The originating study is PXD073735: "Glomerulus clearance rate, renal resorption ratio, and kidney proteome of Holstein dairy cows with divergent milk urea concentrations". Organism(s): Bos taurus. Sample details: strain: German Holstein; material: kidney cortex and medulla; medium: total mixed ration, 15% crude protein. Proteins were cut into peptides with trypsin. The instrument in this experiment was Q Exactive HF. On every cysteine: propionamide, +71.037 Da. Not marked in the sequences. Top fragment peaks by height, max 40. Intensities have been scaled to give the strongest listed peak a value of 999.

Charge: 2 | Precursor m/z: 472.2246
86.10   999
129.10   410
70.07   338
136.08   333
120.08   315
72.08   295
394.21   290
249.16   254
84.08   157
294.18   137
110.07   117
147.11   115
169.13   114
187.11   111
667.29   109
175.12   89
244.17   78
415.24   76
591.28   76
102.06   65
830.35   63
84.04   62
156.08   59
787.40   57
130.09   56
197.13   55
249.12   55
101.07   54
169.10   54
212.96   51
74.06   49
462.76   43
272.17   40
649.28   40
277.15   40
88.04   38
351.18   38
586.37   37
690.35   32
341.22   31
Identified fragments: 147.11 [y(1) +K] | 294.18 [y(2) +F] | 667.29 [y(5) +EED] | 830.35 [y(6) +Y] | 277.15 [b(2) +LY] | 129.10 [y(1)-H2O] | 130.09 [y(1)-NH3] | 649.28 [y(5)-H2O] | 249.16 [a(2)] | 84.04 [Imm-E-H2O] | 84.08 [Imm-K-NH3] | 86.10 [Imm-L/I] | 88.04 [Imm-D] | 102.06 [Imm-E] | 120.08 [Imm-F] | 136.08 [Imm-Y]
Shortlist:
1. LYEEDFK [confident]
Formula: C44H62N8O15
Matched intensity: 59%
Cleavages seen: 4 of 6
Neutral mass: 942.435 Da
Order not shown by the fragments: E3-D5